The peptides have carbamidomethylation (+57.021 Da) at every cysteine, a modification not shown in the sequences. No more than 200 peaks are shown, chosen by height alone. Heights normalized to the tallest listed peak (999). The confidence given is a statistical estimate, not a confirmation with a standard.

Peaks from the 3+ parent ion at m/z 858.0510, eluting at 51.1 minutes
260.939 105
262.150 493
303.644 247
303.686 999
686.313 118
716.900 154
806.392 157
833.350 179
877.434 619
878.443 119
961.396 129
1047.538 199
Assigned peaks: y2 = 262.150, y7 = 806.392, y8 = 877.434, y10 = 1047.538, b6 = 686.313, b7 = 833.350, b8 = 961.396, y8+i = 878.443
Peptide candidates:
1) GREDDLM(ox)QSSESSSGIANTITDSR (prob. 0.90)
Modifications: oxidation on M7
Monoisotopic mass: 2571.1355 Da
Matched intensity: 57%
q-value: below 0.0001
From protein: Lysozyme family protein (IGS65_002845, A0AAX1K456)
Location: 64-87
Organism: Streptococcus mutans
Neutral mass: 2571.131 Da
Order taken from the database: G1-L6, S9-S14, G15-I16, N18-D22, S23-R24

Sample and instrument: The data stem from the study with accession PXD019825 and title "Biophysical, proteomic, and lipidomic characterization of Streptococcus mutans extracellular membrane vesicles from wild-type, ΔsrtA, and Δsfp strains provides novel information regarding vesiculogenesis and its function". Sample source (organism): Streptococcus mutans serotype C. Sample conditions: material: cytoplasmic membrane; medium: Terleckyj defined medium; genotype: wild type. Protease: trypsin. The instrument used was Q Exactive HF.